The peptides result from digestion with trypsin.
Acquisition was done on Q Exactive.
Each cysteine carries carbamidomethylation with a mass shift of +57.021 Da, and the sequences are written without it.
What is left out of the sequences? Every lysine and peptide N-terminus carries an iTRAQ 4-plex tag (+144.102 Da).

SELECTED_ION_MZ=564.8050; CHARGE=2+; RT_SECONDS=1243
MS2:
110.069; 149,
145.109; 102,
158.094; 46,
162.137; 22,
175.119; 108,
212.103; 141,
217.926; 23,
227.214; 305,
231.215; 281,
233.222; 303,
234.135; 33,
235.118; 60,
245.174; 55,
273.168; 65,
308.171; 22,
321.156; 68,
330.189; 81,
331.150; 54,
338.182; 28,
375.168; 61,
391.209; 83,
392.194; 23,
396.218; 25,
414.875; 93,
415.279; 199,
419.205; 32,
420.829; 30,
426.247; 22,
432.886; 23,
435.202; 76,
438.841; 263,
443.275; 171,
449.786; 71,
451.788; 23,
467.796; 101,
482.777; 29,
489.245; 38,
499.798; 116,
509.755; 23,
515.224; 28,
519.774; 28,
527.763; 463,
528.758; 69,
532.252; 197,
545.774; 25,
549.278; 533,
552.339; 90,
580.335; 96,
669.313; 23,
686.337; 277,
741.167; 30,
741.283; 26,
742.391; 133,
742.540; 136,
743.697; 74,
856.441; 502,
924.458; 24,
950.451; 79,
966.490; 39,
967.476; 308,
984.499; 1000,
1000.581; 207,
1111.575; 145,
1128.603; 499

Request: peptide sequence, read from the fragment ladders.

The precursor, m/z 564.8050 with charge state 2+, has neutral mass 1127.595 Da.

y series, reading in from the C-terminus, initial value water plus a proton (19.018):
y1 175.119: +156.101 = R
y2 338.182: +163.063 = Y
y4 549.278: +211.096 = a gap (could be N + P, in either order)
y5 686.337: +137.059 = H
y7 856.441: +170.104 = a gap (could be A + V, or G + L/I, in either order)
Difference between MH+ and the last y ion: 272.16 = Q with the terminal +144.10

b-ion series, N-terminus onward, starting at 1.007 (a proton):
b1 273.168: +272.161 = Q with the terminal +144.10
b2 330.189: +57.021 = G
b3 443.275: +113.086 = L/I
b4 580.335: +137.060 = H

Combined: QGLH<gap 211.096>YR. These steps give only the mass of each gap. Leu and Ile weigh the same, so both are written L.

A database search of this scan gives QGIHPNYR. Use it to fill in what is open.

211.096 Da is PN, whose residues add up to 211.096.
Calculated mass 1127.596 Da; observed 1127.595 Da.

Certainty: firm
Fragment matches: [(175.119, "y1"), (338.182, "y2"), (549.278, "y4"), (686.337, "y5"), (856.441, "y7"), (273.168, "b1"), (330.189, "b2"), (443.275, "b3"), (580.335, "b4"), (396.218, "b6++"), (158.094, "y1-NH3"), (321.156, "y2-NH3"), (435.202, "y3-NH3"), (532.252, "y4-NH3"), (669.313, "y5-NH3"), (426.247, "b3-NH3"), (245.174, "a1"), (415.279, "a3"), (552.339, "a4"), (1128.603, "precursor"), (308.171, "int GIH"), (375.168, "int PNY"), (145.109, "whole tag")]